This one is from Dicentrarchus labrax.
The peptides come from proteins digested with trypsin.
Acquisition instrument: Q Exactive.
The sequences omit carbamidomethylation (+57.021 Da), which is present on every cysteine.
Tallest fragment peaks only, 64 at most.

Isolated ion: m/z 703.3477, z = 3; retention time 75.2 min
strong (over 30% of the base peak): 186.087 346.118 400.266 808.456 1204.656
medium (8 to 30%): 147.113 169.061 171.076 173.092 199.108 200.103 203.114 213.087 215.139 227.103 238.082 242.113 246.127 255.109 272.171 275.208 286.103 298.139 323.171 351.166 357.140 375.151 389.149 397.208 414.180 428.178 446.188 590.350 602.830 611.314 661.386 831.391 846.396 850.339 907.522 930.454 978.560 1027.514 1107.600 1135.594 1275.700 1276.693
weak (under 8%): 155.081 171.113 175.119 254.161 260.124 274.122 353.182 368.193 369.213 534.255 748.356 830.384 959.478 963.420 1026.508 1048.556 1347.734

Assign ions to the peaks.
[(147.113, "y1"), (169.061, "b2-NH3"), (186.087, "b2"), (242.113, "internal STA-H2O"), (260.124, "internal STA"), (275.208, "y2"), (298.139, "internal APE"), (346.118, "b3"), (375.151, "internal DSTA"), (389.149, "internal CID"), (397.208, "internal PEAV"), (590.350, "y5"), (602.830, "y11++"), (661.386, "y6"), (808.456, "y7"), (907.522, "y8"), (978.560, "y9"), (1107.600, "y10"), (1204.656, "y11"), (1275.700, "y12"), (1276.693, "y12 M+1")]

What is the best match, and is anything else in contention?
ANCIDSTAAPEAVFASEVKK
Probability correct: 0.99

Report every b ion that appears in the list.
b2 and b3.

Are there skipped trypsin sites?
1, C-terminal to K19.

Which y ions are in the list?
y1, y2, y5, y6, y7, y8, y9, y10, y11 and y12.